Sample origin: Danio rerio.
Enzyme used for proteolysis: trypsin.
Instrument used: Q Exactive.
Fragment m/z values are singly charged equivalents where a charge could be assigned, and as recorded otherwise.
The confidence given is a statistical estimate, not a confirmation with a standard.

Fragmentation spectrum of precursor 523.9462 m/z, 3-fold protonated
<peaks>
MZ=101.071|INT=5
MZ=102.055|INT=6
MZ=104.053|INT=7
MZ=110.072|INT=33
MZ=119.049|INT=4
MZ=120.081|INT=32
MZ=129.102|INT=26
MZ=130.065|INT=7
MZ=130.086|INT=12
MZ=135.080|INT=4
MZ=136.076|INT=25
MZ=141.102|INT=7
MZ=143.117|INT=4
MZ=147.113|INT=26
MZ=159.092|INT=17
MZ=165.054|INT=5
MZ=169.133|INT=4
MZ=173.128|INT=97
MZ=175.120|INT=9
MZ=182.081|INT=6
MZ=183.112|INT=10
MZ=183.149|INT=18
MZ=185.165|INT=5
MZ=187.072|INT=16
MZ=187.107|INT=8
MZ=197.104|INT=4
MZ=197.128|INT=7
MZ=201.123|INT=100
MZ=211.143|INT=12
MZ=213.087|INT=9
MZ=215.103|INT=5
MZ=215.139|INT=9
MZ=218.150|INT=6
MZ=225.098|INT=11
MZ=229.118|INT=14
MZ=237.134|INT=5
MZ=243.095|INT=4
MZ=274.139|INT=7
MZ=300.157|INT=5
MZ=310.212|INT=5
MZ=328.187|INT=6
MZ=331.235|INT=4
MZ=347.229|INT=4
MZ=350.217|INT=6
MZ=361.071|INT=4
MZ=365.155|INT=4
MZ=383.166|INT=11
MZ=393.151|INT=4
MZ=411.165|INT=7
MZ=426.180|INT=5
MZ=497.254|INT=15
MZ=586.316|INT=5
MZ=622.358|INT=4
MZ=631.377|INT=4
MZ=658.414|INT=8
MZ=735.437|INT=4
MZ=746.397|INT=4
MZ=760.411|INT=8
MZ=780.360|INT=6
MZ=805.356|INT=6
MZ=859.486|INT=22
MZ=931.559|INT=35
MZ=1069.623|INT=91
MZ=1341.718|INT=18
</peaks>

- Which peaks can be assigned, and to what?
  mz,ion
147.113,y1 +K
347.229,y3 +SL
622.358,y5 +FQ
735.437,y6 +L
931.559,y8 +PV
1341.718,y12
229.118,b2 +DL
300.157,b3 +A
129.102,y1-H2O
130.086,y1-NH3
201.123,a2
310.212,internal PVL
411.165,internal ADSH
101.071,imm Q
110.072,imm H
120.081,imm F

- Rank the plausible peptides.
  DLADSHPVLFQSLK [strong, 95%]

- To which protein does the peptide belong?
  Ubiquitin-protein ligase E3A (ube3a, Q5U398), residues 632 to 645.